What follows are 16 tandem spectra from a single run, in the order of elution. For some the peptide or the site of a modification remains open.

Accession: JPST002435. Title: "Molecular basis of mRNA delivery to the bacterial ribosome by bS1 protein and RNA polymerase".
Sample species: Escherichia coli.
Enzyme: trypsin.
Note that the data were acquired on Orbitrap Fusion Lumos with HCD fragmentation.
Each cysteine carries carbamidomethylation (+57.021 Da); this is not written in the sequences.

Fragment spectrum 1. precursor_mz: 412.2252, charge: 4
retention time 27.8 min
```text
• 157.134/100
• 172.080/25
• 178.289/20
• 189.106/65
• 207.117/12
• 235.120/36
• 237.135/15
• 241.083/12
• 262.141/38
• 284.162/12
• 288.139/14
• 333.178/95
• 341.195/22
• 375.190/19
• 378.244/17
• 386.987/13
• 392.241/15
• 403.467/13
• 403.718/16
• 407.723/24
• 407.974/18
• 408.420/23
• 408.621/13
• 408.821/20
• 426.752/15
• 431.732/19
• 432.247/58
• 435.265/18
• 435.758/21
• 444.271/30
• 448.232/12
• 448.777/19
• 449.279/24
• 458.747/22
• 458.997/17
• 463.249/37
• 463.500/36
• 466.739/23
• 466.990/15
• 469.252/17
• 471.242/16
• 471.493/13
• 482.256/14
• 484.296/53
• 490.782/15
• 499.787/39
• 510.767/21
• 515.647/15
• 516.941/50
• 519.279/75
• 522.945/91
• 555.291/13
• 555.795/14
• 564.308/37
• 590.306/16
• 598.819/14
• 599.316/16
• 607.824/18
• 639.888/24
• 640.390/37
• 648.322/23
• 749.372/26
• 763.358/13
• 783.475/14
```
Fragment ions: 333.178 -> y3, 519.279 -> y5, 432.247 -> y4, 499.787 -> b9++, 262.141 -> y2, 564.308 -> b10++, 407.723 -> precursor-H2O++++, 648.322 -> y6, 435.758 -> b8++, 407.974 -> precursor-H2O++++ isotope, 607.824 -> b11++, 599.316 -> b11-NH3++, 490.782 -> b9-H2O++, 426.752 -> b8-H2O++, 392.241 -> b7++, 555.795 -> b10-NH3++, 598.819 -> b11-H2O++, 783.475 -> b7
Match: KKNELGLSQESVADK
Posterior probability: 0.99
Error: +2.1 ppm
Residues the ladder does not order: K1-L7, D14-K15

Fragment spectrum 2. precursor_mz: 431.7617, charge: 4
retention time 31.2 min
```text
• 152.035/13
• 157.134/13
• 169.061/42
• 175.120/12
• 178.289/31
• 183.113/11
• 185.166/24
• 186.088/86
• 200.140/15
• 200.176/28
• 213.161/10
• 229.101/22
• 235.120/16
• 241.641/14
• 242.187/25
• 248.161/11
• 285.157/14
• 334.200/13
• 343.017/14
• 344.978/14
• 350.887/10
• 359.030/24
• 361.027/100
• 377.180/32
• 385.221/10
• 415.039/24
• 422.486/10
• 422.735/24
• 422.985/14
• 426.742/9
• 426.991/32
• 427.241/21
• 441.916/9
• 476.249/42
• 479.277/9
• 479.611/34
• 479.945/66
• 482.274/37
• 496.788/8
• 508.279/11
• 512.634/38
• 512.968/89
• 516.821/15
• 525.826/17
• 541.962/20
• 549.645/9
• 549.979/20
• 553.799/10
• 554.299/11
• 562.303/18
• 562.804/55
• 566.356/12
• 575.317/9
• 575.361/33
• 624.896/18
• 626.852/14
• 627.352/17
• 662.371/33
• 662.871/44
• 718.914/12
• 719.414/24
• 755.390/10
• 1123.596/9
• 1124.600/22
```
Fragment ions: 476.249 -> y4, 575.361 -> b10++, 377.180 -> y3, 624.896 -> b11++, 525.826 -> b9++, 516.821 -> b9-H2O++, 566.356 -> b10-H2O++, 175.120 -> y1, 350.887 -> b9+++, 575.317 -> y5
Match: ILKRTSHITVVVSDR
Posterior probability: 0.90
Error: +4.2 ppm
Residues the ladder does not order: I1-T9, S13-D14

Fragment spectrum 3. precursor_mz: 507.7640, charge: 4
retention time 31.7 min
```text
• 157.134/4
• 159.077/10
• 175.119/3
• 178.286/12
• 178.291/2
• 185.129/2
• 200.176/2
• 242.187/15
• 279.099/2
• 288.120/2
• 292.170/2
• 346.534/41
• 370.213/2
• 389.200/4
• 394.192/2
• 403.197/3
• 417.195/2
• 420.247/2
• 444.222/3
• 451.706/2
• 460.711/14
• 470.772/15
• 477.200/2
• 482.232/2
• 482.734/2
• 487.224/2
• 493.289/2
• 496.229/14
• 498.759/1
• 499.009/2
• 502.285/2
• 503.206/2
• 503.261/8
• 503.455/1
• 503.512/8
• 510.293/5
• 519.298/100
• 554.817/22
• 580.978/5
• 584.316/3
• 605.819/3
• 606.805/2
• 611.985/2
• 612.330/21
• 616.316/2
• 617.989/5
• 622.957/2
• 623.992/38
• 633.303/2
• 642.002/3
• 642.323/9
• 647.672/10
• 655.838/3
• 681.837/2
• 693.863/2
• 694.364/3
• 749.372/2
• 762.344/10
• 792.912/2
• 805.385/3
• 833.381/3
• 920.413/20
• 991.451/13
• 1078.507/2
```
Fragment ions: 519.298 -> y10++, 346.534 -> y10+++, 623.992 -> y17+++, 554.817 -> y11++, 612.330 -> y12++, 920.413 -> b8, 470.772 -> y9++, 496.229 -> b9++, 460.711 -> b8++, 991.451 -> b9, 647.672 -> y18+++, 159.077 -> b2, 642.323 -> b6, 503.512 -> precursor-NH3++++, 503.261 -> precursor-H2O++++, 510.293 -> y10-H2O++, 580.978 -> y16+++, 444.222 -> b4, 584.316 -> y6, 805.385 -> b7, 403.197 -> b7++, 694.364 -> y13++ isotope, 175.119 -> y1, 792.912 -> y15++, 394.192 -> b7-H2O++, 693.863 -> y13++, 370.213 -> y11+++, 477.200 -> int(PTYD), 420.247 -> y8++, 487.224 -> b9-H2O++, 279.099 -> int(YD), 288.120 -> b3, 451.706 -> b8-H2O++
Match: SAERPTYDAPTVRPGSPAR
Posterior probability: 0.99
Error: +4.2 ppm
Residues the ladder does not order: P5-T6, V12-R13, P14-A18

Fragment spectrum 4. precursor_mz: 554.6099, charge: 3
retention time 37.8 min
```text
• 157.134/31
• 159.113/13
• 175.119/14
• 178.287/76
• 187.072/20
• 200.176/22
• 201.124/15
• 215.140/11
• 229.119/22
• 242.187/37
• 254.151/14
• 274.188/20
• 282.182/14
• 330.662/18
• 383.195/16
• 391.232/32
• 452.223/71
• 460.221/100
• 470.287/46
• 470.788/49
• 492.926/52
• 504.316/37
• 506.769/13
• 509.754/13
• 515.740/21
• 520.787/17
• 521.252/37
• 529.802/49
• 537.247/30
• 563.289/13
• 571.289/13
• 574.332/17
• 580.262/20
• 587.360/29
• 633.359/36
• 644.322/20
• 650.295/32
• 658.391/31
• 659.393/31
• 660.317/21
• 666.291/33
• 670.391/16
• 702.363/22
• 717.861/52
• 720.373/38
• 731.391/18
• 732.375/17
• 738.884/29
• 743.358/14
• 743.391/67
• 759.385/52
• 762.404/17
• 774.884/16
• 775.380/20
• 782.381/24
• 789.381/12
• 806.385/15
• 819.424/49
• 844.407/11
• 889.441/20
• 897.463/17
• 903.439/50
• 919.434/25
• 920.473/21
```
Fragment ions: 452.223 -> y9++, 759.385 -> b6, 903.439 -> y9, 521.252 -> y5, 650.295 -> y6, 660.317 -> b5, 330.662 -> b5++, 731.391 -> a6, 806.385 -> y8, 175.119 -> y1, 506.769 -> b9++, 571.289 -> b10++
Match: IRNEM[Oxidation]VPGVEGGMTR
Posterior probability: 0.90
Error: +3.2 ppm
Residues the ladder does not order: I1-M5, G8-V9, G11-T14

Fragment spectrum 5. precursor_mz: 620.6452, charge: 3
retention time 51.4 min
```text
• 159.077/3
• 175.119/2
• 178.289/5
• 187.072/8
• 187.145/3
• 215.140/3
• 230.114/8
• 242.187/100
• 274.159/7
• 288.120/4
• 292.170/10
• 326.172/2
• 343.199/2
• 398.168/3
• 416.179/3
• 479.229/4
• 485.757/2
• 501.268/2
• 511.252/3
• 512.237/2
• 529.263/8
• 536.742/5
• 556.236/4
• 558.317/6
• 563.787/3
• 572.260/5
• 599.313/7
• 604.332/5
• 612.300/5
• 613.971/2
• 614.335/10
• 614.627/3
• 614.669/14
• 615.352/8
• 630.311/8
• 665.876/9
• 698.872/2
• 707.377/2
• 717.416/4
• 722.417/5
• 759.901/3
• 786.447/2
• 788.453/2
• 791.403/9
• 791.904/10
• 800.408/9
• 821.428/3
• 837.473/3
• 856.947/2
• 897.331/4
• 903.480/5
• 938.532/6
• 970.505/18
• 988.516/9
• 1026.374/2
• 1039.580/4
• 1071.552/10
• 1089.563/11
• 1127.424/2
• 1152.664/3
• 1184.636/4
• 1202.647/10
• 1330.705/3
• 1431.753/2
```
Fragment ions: 242.187 -> y2-H2O, 599.313 -> precursor-CH4SO+++, 572.260 -> b10++, 604.332 -> y6, 903.480 -> y9, 536.742 -> b9++, 717.416 -> y7, 479.229 -> b8++, 821.428 -> y15++, 788.453 -> y8, 856.947 -> y16++
Match: M[Oxidation]AERPEVQDALSAEGLK
Posterior probability: 0.90
Error: +2.3 ppm
Residues the ladder does not order: E3-Q8, S12-K17

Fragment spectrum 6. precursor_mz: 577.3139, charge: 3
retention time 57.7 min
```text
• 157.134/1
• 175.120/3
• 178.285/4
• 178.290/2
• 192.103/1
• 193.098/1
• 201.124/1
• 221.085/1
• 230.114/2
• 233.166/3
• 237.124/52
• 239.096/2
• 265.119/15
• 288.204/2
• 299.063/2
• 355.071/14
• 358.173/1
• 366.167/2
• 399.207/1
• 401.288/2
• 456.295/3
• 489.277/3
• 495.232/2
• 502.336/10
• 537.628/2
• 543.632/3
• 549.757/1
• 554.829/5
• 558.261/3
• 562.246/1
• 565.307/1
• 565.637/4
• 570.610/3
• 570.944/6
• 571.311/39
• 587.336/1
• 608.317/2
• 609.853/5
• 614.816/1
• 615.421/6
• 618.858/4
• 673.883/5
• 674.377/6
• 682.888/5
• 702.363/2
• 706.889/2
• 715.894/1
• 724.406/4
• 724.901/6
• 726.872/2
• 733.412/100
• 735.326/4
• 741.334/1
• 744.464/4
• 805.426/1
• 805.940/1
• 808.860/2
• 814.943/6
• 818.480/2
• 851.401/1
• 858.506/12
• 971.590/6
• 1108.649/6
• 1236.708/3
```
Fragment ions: 733.412 -> y12++, 237.124 -> a2, 571.311 -> precursor-H2O+++, 265.119 -> b2, 858.506 -> y7, 502.336 -> y4, 814.943 -> y13++, 971.590 -> y8, 674.377 -> y11-NH3++, 1108.649 -> y9, 724.901 -> y12-NH3++, 615.421 -> y5, 554.829 -> y9++, 682.888 -> y11++, 673.883 -> y11-H2O++, 609.853 -> y10-H2O++, 744.464 -> y6, 618.858 -> y10++, 724.406 -> y12-H2O++, 175.120 -> y1, 1236.708 -> y10, 558.261 -> b9++, 489.277 -> y12+++, 543.632 -> y13+++, 401.288 -> y3, 230.114 -> int(TQ), 288.204 -> y2, 495.232 -> int(TQQH), 366.167 -> b3, 741.334 -> b6-H2O, 805.940 -> y13-H2O++, 358.173 -> int(TQQ)
Match: TYTQQHLNELTLLR
Posterior probability: 0.99
Error: +2.3 ppm
Residues the ladder does not order: none

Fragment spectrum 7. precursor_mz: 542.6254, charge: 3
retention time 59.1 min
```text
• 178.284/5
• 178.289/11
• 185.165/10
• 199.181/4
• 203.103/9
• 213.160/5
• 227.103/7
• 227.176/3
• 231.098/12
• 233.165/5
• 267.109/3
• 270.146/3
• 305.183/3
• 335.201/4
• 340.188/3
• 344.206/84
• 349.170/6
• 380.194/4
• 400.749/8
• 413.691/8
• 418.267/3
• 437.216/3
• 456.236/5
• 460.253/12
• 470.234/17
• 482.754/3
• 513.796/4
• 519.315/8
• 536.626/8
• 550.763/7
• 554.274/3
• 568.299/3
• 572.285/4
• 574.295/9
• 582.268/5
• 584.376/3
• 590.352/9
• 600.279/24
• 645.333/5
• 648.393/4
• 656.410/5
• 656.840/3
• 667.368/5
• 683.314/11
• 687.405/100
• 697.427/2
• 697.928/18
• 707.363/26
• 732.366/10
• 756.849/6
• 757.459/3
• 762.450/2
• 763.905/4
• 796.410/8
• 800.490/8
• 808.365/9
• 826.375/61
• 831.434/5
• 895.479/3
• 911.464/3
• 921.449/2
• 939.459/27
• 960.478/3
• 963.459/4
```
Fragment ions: 687.405 -> y7, 344.206 -> y7++, 826.375 -> b7, 939.459 -> b8, 600.279 -> b5, 470.234 -> b8++, 590.352 -> y6, 808.365 -> b7-H2O, 536.626 -> precursor-H2O+++, 400.749 -> y8++, 519.315 -> y5, 800.490 -> y8, 413.691 -> b7++, 227.103 -> int(PE), 349.170 -> b6++, 582.268 -> b5-H2O, 572.285 -> a5, 380.194 -> b3, 335.201 -> y7-H2O++, 513.796 -> y10++, 554.274 -> b10++, 340.188 -> int(PEL), 437.216 -> b4, 305.183 -> y3, 418.267 -> y4, 270.146 -> int(PAT), 267.109 -> b2, 911.464 -> a8, 921.449 -> b8-H2O
Match: EHLGYPELPATIASK
Posterior probability: 0.99
Error: +5.1 ppm
Residues the ladder does not order: E1-H2, A13-K15

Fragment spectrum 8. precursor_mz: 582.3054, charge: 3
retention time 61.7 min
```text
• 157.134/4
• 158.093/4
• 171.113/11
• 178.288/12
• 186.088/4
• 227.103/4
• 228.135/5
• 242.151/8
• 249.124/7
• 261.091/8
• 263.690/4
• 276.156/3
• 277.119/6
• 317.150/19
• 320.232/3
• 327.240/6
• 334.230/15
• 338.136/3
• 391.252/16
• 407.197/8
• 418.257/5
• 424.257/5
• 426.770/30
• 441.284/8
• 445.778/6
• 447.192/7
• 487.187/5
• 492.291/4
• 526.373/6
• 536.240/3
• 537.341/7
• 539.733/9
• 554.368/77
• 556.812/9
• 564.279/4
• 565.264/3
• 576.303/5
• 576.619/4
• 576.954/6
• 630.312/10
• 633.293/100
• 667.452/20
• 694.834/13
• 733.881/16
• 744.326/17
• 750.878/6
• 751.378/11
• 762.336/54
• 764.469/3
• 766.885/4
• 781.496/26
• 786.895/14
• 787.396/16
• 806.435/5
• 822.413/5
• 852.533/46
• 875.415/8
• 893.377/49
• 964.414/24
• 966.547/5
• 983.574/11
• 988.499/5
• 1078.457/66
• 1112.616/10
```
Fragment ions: 633.293 -> y5, 554.368 -> b5, 1078.457 -> y9, 762.336 -> y6, 893.377 -> y7, 852.533 -> b8, 426.770 -> b8++, 781.496 -> b7, 964.414 -> y8, 667.452 -> b6, 317.150 -> y5++, 744.326 -> y6-H2O, 391.252 -> b7++, 334.230 -> b6++, 983.574 -> b9, 1112.616 -> b10, 539.733 -> y9++, 556.812 -> b10++, 261.091 -> int(ME), 407.197 -> y3, 441.284 -> b4, 537.341 -> b5-NH3, 447.192 -> y7++, 327.240 -> b3, 526.373 -> a5, 576.303 -> precursor-H2O+++, 966.547 -> b9-NH3, 487.187 -> int(MEPE), 228.135 -> int(NI), 424.257 -> b4-NH3, 418.257 -> b8-NH3++, 492.291 -> b9++, 227.103 -> int(EP), 158.093 -> int(NA-CO), 186.088 -> int(NA), 276.156 -> y2, 536.240 -> y4, 764.469 -> b7-NH3
Match: KVVNIINAMEPEMEK
Posterior probability: 0.99
Error: +2.5 ppm
Residues the ladder does not order: K1-V3, E14-K15

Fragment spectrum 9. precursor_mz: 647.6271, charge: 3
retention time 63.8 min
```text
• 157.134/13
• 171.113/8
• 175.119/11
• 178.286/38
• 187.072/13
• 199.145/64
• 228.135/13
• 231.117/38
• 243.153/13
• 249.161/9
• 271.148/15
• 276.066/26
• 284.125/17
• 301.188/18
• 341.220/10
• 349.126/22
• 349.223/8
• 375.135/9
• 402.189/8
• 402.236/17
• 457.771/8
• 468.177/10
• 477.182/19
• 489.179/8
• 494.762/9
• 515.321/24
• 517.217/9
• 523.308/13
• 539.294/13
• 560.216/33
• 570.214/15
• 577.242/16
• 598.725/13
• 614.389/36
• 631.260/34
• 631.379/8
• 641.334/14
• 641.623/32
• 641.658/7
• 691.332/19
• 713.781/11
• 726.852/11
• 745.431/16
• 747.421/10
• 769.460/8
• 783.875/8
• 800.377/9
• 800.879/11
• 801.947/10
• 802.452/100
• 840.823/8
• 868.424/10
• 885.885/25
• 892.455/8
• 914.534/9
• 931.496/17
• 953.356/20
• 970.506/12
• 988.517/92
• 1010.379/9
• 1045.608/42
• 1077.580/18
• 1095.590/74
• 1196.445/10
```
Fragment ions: 641.623 -> precursor-H2O+++, 885.885 -> y14++, 175.119 -> y1, 868.424 -> y7-NH3, 171.113 -> b2
Match: AVADFEYEMQLAHM[Oxidation]NR
Posterior probability: 0.35
Could also be: AVADFEYEM[Oxidation]QLAHMNR [0.25]
The doubt is over which residue is modified.

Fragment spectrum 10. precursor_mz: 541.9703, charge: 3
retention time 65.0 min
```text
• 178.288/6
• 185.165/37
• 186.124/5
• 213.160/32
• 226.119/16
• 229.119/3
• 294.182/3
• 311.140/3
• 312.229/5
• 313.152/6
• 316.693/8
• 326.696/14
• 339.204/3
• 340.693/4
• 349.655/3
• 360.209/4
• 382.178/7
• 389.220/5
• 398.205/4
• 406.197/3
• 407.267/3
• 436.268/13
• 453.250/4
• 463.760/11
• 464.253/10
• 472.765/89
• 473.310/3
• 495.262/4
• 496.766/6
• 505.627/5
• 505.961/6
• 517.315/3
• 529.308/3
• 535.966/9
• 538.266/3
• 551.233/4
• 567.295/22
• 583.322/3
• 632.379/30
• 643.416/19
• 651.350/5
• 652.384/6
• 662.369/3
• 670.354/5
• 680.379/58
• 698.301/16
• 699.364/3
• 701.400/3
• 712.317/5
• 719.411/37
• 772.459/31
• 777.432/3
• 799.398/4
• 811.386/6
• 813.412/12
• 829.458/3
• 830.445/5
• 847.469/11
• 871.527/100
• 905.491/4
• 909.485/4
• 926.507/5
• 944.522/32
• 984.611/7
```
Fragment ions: 472.765 -> y8++, 680.379 -> b6, 719.411 -> y6, 944.522 -> y8, 632.379 -> y5, 567.295 -> b5, 226.119 -> int(PQ), 463.760 -> y8-H2O++, 847.469 -> y7, 464.253 -> y8-NH3++, 535.966 -> precursor-H2O+++, 316.693 -> y5++, 382.178 -> int(FYA), 652.384 -> a6, 496.766 -> b9++, 313.152 -> int(PQS), 389.220 -> b7++, 926.507 -> y8-H2O, 651.350 -> int(PQSPQL), 830.445 -> y7-NH3, 186.124 -> b2, 453.250 -> b8++, 340.693 -> b6++, 360.209 -> y6++, 905.491 -> b8, 495.262 -> int(FYAL), 294.182 -> y2, 777.432 -> b7, 529.308 -> y9++, 701.400 -> y6-H2O, 407.267 -> y3, 339.204 -> int(LPQ), 662.369 -> b6-H2O, 829.458 -> y7-H2O, 538.266 -> int(PQSPQ), 311.140 -> int(FY), 517.315 -> y4-H2O
Match: GKFYALPQSPQLFK
Posterior probability: 0.99
Error: +4.3 ppm
Residues the ladder does not order: G1-K2, F3-A5, P10-Q11, F13-K14

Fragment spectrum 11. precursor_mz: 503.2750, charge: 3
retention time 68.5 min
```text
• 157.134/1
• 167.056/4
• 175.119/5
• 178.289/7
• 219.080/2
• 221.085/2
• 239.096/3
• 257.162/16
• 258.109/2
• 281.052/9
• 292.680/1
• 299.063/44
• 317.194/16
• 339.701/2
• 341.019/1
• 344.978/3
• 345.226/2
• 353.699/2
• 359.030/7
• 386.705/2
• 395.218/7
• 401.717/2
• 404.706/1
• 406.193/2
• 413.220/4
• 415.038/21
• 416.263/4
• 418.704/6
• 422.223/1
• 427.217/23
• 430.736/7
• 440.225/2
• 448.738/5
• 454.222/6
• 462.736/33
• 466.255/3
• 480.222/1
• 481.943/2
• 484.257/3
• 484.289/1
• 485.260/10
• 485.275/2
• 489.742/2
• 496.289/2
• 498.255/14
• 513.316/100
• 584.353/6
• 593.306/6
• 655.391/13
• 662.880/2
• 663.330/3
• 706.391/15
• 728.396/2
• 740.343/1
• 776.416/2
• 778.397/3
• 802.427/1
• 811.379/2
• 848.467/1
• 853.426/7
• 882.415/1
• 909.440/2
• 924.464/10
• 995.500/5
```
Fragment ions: 513.316 -> y5, 462.736 -> b8++, 427.217 -> b7++, 257.162 -> y5++, 706.391 -> b6, 498.255 -> b9++, 655.391 -> y7, 924.464 -> b8, 853.426 -> b7, 454.222 -> b8-NH3++, 593.306 -> b5, 418.704 -> b7-NH3++, 584.353 -> y6, 175.119 -> y1, 995.500 -> b9, 416.263 -> y4, 401.717 -> y8++, 345.226 -> y3, 481.943 -> precursor-CH4SO+++, 496.289 -> y5-NH3, 353.699 -> b6++, 219.080 -> int(M[Oxidation]A), 489.742 -> b9-NH3++, 480.222 -> b4, 802.427 -> y8, 292.680 -> y6++
Match: NLHDLLM[Oxidation]AAPAGLR
Posterior probability: 0.99
Error: +3.6 ppm
Residues the ladder does not order: N1-D4, G12-L13

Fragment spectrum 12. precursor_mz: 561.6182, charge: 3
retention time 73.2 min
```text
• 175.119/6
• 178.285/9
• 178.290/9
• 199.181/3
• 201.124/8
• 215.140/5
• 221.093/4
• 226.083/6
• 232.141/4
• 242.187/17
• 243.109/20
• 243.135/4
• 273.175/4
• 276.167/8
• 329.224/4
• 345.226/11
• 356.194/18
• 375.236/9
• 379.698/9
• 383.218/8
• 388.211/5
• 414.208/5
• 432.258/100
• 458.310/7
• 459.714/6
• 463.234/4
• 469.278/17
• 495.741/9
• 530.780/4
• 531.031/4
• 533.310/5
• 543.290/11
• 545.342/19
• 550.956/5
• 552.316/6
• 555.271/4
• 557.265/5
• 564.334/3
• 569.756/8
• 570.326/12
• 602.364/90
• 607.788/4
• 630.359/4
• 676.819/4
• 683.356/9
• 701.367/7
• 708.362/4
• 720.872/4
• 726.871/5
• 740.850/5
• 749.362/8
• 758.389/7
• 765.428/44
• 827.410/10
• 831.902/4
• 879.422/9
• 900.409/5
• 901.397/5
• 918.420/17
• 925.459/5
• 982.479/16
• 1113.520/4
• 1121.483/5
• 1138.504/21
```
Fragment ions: 432.258 -> y4, 602.364 -> y6, 765.428 -> y7, 1138.504 -> b10, 243.109 -> b2, 545.342 -> y5, 356.194 -> b3, 918.420 -> b8, 469.278 -> b4, 982.479 -> y9, 570.326 -> b5, 683.356 -> b6-H2O, 375.236 -> y3, 276.167 -> y2, 201.124 -> int(VT), 383.218 -> y7++, 758.389 -> b7, 701.367 -> b6, 175.119 -> y1, 226.083 -> b2-NH3, 552.316 -> b5-H2O, 557.265 -> y10++, 925.459 -> y8, 215.140 -> int(LT), 901.397 -> b8-NH3, 900.409 -> b8-H2O, 1121.483 -> b10-NH3, 1113.520 -> y10, 463.234 -> y8++, 607.788 -> y11++, 720.872 -> y13++, 273.175 -> y5++, 221.093 -> int(YG)
Match: NQILTMGCYGIGVTR
Posterior probability: 0.99
Error: +2.8 ppm
Residues the ladder does not order: N1-Q2

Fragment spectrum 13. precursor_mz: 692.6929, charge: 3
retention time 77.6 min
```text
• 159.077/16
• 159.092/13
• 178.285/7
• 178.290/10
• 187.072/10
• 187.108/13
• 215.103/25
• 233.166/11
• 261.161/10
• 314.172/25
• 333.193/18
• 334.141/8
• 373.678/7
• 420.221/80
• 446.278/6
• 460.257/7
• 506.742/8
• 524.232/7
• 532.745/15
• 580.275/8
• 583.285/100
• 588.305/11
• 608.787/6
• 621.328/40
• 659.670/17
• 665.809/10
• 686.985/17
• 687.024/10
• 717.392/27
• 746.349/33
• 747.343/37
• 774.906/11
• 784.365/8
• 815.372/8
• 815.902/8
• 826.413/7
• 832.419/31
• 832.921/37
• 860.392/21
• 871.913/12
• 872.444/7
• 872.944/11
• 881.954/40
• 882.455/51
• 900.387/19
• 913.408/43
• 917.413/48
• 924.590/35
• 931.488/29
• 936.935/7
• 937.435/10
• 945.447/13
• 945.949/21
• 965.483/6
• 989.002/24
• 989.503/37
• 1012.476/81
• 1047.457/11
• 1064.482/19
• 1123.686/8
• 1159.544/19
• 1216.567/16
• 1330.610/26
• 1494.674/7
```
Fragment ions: 882.455 -> y14++ isotope, 881.954 -> y14++, 621.328 -> y15+++, 989.503 -> y16++ isotope, 832.921 -> y13++ isotope, 832.419 -> y13++, 931.488 -> y15++, 717.392 -> y11++, 314.172 -> b3, 215.103 -> b2, 989.002 -> y16++, 333.193 -> y2, 659.670 -> y16+++, 187.108 -> a2, 159.092 -> W immonium, 872.944 -> y14-H2O++, 588.305 -> y14+++, 774.906 -> y12++, 687.024 -> precursor-NH3+++, 815.902 -> b14++, 872.444 -> b15++, 965.483 -> b16++, 446.278 -> y3
Match: VDVVDDKRNPMDFVLWK
Posterior probability: 0.99
Error: +2.8 ppm
Residues the ladder does not order: K7-V14
Likely also present: DAFLEHAEVFGNYYGTSR, 3+, precursor 692.66. Ions: 187.072 -> b2, 334.141 -> b3, 420.221 -> y4, 583.285 -> y5, 746.349 -> y6, 784.365 -> b7, 860.392 -> y7, 913.408 -> b8, 917.413 -> y8, 1012.476 -> b9, 1064.482 -> y9, 1159.544 -> b10, 1216.567 -> b11, 1330.610 -> b12

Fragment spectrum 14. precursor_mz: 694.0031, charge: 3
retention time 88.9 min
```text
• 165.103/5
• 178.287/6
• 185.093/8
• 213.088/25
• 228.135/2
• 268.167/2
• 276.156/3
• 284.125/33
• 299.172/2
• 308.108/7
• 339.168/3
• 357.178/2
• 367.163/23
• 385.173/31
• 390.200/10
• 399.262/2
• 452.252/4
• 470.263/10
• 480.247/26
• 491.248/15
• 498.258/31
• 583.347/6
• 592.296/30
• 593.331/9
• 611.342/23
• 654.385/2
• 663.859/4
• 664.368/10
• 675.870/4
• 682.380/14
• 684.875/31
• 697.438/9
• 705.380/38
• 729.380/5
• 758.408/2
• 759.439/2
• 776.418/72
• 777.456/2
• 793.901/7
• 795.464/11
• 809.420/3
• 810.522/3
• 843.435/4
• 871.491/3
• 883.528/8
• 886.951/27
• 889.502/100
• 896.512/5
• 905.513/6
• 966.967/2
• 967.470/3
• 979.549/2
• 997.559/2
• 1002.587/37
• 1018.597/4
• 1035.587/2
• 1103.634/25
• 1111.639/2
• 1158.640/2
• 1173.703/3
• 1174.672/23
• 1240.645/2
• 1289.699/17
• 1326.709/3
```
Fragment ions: 886.951 -> y15++, 308.108 -> b2, 793.901 -> y13++, 729.380 -> y12++, 663.859 -> y11++, 843.435 -> y14++, 1326.709 -> y11, 967.470 -> y16++ isotope, 1035.587 -> y8, 759.439 -> y6, 966.967 -> y16++
Match: FCSVEMGSFYLDIIKDR
Posterior probability: 0.90
Error: +3.3 ppm
Residues the ladder does not order: G7-F9, Y10-L11, D12-R17

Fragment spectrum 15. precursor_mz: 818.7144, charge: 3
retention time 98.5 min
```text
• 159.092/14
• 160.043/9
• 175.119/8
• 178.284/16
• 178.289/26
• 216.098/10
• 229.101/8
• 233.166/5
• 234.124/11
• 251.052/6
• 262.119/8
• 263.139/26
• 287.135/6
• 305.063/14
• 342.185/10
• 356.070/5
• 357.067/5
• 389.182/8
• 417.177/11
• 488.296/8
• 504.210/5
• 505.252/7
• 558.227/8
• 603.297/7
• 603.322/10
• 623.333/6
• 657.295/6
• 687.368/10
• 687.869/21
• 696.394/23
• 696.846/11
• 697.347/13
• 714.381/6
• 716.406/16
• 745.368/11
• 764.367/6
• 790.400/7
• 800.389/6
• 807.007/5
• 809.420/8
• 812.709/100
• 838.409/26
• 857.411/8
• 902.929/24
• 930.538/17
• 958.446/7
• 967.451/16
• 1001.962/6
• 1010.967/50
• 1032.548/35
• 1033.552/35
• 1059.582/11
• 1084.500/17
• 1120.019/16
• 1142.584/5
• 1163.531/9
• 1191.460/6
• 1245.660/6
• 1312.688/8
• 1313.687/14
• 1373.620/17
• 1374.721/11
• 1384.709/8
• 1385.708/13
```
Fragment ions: 812.709 -> precursor-H2O+++, 1010.967 -> y16++, 838.409 -> y13++, 902.929 -> y14++, 1084.500 -> y17++, 930.538 -> y8, 716.406 -> y6, 1120.019 -> y18++, 967.451 -> y15++, 159.092 -> W immonium, 1059.582 -> y9, 417.177 -> b4-NH3, 745.368 -> y12++, 216.098 -> b2, 603.322 -> y5, 1163.531 -> y19++, 175.119 -> y1, 488.296 -> y4, 958.446 -> y15-H2O++, 287.135 -> b3, 623.333 -> y10++, 1245.660 -> y10, 1001.962 -> y16-H2O++, 1191.460 -> b10-H2O, 504.210 -> b5-NH3
Match: QSAFSEEWDEWETLLDANKR
Posterior probability: 0.99
Error: +3.2 ppm
Residues the ladder does not order: D9-E10, T13-L14, A17-K19

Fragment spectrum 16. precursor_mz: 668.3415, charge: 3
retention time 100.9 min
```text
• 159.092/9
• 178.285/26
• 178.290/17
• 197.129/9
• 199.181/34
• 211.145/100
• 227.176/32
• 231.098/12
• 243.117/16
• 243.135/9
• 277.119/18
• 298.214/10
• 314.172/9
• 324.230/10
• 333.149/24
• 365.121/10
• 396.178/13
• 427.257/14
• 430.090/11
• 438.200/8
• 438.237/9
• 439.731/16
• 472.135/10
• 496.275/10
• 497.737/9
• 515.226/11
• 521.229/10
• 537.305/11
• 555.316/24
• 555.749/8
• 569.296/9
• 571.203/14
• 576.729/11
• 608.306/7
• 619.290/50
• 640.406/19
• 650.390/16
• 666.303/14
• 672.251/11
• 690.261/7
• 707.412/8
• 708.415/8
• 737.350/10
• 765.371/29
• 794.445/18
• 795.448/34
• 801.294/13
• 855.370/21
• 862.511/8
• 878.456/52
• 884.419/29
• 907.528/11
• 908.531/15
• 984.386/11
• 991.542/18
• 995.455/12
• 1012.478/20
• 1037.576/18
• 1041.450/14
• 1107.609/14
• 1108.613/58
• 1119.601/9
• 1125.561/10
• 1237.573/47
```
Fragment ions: 878.456 -> b7, 765.371 -> b6, 884.419 -> y7, 1012.478 -> y8, 991.542 -> b8, 439.731 -> b7++, 666.303 -> b5, 995.455 -> y8-NH3, 737.350 -> y6, 496.275 -> b8++, 1125.561 -> y9, 1119.601 -> b9, 159.092 -> W immonium, 497.737 -> y8-H2O++, 608.306 -> y5
Match: [Gln->pyro-Glu]-QRWPDVLLQFEDFAQK
Posterior probability: 0.90
Error: +3.9 ppm
Residues the ladder does not order: Q1-D5, D12-K16